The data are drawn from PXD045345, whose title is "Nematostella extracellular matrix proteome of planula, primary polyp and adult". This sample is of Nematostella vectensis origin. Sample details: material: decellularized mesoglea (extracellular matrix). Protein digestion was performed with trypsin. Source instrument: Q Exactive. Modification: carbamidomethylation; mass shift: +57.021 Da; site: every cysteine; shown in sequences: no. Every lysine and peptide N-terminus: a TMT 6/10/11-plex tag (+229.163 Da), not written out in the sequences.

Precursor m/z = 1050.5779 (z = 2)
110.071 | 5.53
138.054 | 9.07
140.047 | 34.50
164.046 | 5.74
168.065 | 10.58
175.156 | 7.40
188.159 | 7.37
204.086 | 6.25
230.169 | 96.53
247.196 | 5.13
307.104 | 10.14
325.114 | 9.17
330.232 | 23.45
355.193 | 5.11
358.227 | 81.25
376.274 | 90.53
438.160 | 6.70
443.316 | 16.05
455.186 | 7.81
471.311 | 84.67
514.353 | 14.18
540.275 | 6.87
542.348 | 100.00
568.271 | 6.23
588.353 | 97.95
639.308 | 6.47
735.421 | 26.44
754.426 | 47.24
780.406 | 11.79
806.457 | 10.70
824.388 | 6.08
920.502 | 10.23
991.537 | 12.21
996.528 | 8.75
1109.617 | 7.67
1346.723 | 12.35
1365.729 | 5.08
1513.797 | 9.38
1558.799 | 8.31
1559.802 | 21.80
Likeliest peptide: QLAPN(deam)GANIANAFPDK, probability 99%
Calculated mass: 2099.1417 Da | Share of listed intensity explained: 81% | Backbone bonds with an ion: 11 of 15 | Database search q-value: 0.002 | Organism: Nematostella vectensis | Observed mass: 2099.141 Da
Assigned peaks: 542.348 (b(3)) | 588.353 (y(3)) | 230.169 (whole tag) | 376.274 (y(1)) | 471.311 (b(2)) | 358.227 (b(1)) | 754.426 (b(5)) | 735.421 (y(4)) | 330.232 (a(1)) | 443.316 (a(2)) | 514.353 (a(3)) | 1346.723 (y(11)) | 991.537 (y(7)) | 806.457 (y(5)) | 920.502 (y(6)) | 996.528 (b(8)) | 1558.799 (y(13)) | 455.186 (int. PN(deam)GAN) | 1109.617 (b(9)) | 568.271 (int. PN(deam)GANI) | 1365.729 (b(12))